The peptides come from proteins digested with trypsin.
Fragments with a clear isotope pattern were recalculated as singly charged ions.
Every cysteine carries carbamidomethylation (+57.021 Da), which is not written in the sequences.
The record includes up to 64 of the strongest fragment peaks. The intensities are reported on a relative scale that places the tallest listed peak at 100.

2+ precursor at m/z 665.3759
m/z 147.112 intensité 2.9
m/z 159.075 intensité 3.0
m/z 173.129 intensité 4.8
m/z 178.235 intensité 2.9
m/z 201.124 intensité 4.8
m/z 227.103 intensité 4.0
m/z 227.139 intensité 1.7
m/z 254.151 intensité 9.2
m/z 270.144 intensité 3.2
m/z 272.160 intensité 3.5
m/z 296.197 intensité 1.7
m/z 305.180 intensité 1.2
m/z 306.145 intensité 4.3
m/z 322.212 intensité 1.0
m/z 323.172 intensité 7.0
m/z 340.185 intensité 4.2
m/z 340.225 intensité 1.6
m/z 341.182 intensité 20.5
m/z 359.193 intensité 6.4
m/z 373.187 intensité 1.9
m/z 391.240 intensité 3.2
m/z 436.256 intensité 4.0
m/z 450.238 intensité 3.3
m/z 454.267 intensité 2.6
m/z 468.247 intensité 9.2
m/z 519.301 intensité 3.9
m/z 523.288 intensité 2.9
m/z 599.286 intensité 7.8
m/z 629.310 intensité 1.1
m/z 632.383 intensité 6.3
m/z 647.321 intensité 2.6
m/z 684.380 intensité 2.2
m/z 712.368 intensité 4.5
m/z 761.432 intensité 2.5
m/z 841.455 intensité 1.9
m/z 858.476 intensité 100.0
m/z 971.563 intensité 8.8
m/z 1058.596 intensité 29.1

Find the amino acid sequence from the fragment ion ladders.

The neutral mass is 1328.737 Da for the 2+ precursor at m/z 665.3759.

y series from the C-terminal end, starting value H2O + H+ (19.018):
y1 147.112: +128.094 = K
y3 391.240: +244.128 = a gap that may be F + P, or L/I + M (this step gives no order)
y4 519.301: +128.061 = Q
y5 632.383: +113.082 = L/I
y6 761.432: +129.049 = E
y7 858.476: +97.044 = P
y8 971.563: +113.087 = L/I
y9 1058.596: +87.033 = S
From the end of the y ladder to the whole peptide (MH+): 271.15 = a stretch that the mass alone does not identify

Starting from a proton (1.007), the b series reads from the N-terminus:
b2 159.075: +158.068 = a gap that may be A + S, or G + T (this step gives no order)
b3 272.160: +113.085 = L/I
b4 359.193: +87.033 = S

The steps fix [gap 158.068]LSLPELQ[gap 244.128]K, where a mass stands for residues that they leave open. L stands for leucine or isoleucine, which have the same mass.

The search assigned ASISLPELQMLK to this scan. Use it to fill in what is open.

AS accounts for the 158.068 gap (calc. 158.069).
ML accounts for the 244.128 gap (calc. 244.125).
Total: 1328.737 Da calculated, 1328.737 Da from the precursor.

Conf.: 99%
Peak identities: y1 = 147.112 | b2 = 159.075 | int. SI-CO = 173.129 | int. SI = 201.124 | int. PE = 227.103 | b3-H2O = 254.151 | b3 = 272.160 | b4-H2O = 341.182 | b4 = 359.193 | y3 = 391.240 | b5-H2O = 454.267 | int. PELQ = 468.247 | y4 = 519.301 | int. PELQM = 599.286 | y5 = 632.383 | int. PELQML = 712.368 | y6 = 761.432 | y7-NH3 = 841.455 | y7 = 858.476 | y8 = 971.563 | y9 = 1058.596